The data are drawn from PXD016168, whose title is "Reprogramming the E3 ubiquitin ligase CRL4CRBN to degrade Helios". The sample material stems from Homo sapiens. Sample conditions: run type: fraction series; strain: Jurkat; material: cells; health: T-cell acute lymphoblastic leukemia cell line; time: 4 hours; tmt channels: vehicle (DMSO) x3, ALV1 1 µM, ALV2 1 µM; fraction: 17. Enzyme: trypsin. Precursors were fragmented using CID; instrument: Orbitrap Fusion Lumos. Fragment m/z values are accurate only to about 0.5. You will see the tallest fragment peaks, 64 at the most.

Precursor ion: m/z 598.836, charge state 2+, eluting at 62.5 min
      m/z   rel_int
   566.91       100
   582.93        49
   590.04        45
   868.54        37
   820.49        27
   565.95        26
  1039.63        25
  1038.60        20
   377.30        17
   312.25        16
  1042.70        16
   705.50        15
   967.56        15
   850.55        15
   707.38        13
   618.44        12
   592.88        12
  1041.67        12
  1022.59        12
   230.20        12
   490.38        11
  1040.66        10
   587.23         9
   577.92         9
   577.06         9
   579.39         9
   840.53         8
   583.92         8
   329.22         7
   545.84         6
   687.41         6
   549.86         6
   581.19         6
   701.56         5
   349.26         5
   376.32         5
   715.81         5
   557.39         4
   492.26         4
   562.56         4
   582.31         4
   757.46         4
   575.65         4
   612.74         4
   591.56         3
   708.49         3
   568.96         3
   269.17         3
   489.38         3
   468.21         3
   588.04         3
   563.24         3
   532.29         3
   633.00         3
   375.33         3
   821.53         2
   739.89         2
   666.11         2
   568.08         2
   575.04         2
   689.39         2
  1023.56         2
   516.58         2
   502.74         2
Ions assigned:
329.22 → y3
492.26 → y4
579.39 → y5
707.38 → y6
820.49 → y7
377.30 → b1
490.38 → b2
618.44 → b3
705.50 → b4
868.54 → b5
1022.59 → b7
312.25 → y3-17
689.39 → y6-18
687.41 → b4-18
850.55 → b5-18
349.26 → a1
840.53 → a5
590.04 → p-18(2+)
708.49 → y6 M+1
821.53 → y7 M+1
1023.56 → b7 M+1
Peptide call: (+229.16)-FLQSYPGR
Estimated confidence: 0.99
Mods: a TMT 6/10/11-plex tag on the N-terminus
Elemental formula: C53[13C]4H86N13[15N]O14
Calculated mass: 1195.6552 Da
Explained intensity: 38%
Backbone bonds with an ion: 6 of 7
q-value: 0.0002
Source protein: Protein CASP (CUX1, Q13948)
Residues: 553-560
Precursor neutral mass: 1195.657 Da
Order taken from the database: P6-G7